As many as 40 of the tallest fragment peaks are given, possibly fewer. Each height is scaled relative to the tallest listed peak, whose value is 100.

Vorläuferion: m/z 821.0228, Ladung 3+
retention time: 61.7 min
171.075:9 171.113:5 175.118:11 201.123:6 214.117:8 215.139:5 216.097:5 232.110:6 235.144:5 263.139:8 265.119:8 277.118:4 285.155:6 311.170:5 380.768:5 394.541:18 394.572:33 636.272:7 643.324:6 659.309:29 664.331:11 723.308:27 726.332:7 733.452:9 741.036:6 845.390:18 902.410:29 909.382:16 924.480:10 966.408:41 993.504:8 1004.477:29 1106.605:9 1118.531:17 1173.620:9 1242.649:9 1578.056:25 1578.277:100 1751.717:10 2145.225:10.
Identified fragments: 175.12 [y(1)] | 215.14 [b(2)] | 311.17 [b(3)-H2O] | 636.27 [y(5)] | 659.31 [y(6)-CH4SO] | 723.31 [y(6)] | 845.39 [y(7)-CH4SO] | 902.41 [y(8)-CH4SO] | 909.38 [y(7)] | 966.41 [y(8)]
Potential peptides:
1. LTNSPC[Carbamidomethyl]C[Carbamidomethyl]VVTSEFGWSANM[Oxidation]ER - 90%
Mods: carbamidomethylation on C6, carbamidomethylation on C7 and oxidation on M19
Molecular formula: C102H157N29O36S3
Calculated mass: 2460.0508 Da
Precursor mass error: -1.7 ppm
Bond coverage: 6 of 20
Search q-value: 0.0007
Neutral mass: 2460.047 Da

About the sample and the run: The sample was taken from Schistosoma mansoni. The sample: material: esophageal fragment of adult worm; time: adult, 45 days after mouse infection. The proteins were cleaved with trypsin. The instrument was Q Exactive HF.